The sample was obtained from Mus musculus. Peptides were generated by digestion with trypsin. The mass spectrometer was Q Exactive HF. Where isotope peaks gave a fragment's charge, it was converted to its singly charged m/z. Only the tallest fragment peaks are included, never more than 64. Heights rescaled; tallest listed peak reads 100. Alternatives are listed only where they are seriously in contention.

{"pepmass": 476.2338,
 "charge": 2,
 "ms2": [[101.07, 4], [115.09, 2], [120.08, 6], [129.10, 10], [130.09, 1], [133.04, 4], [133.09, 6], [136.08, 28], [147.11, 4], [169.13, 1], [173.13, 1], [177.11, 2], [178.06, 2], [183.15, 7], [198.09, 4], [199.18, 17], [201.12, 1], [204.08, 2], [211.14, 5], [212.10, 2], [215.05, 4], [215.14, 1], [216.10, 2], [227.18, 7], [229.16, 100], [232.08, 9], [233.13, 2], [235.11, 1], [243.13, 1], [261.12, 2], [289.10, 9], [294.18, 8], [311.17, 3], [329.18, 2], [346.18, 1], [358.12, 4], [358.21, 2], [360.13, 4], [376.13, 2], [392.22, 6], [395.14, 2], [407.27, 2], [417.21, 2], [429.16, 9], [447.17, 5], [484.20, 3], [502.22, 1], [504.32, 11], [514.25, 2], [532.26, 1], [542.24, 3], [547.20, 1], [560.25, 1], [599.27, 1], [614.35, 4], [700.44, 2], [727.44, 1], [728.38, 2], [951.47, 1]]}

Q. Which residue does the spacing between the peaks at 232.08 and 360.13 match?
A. gap=128.05; residue=glutamine (Q); residue mass=128.06

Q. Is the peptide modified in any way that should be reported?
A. Yes, this peptide carries carbamidomethylation on C2.

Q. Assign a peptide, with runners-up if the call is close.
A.
1) AC[Carbamidomethyl]QSIYPL [98%]

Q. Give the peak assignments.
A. immonium Q (101.07), immonium C(cam) (133.04), immonium Y (136.08), internal SI-CO (173.13), internal QS-H2O (198.09), internal SI (201.12), a2 (204.08), y2-H2O (211.14), internal QS (216.10), y2 (229.16), b2 (232.08), internal YP-CO (233.13), internal YP (261.12), internal C[Carbamidomethyl]Q (289.10), internal QSI-H2O (311.17), internal QSI (329.18), internal C[Carbamidomethyl]QS-H2O (358.12), b3 (360.13), internal C[Carbamidomethyl]QS (376.13), y3 (392.22), b4-H2O (429.16), b4 (447.17), a5 (532.26), b5-H2O (542.24), b5 (560.25)

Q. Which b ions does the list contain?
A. b2, b3, b4 and b5.

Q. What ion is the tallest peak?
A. The signal at m/z 229.16 is annotated y2: the last 2 residues (PL), charge 1+.

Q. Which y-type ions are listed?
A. y2 and y3.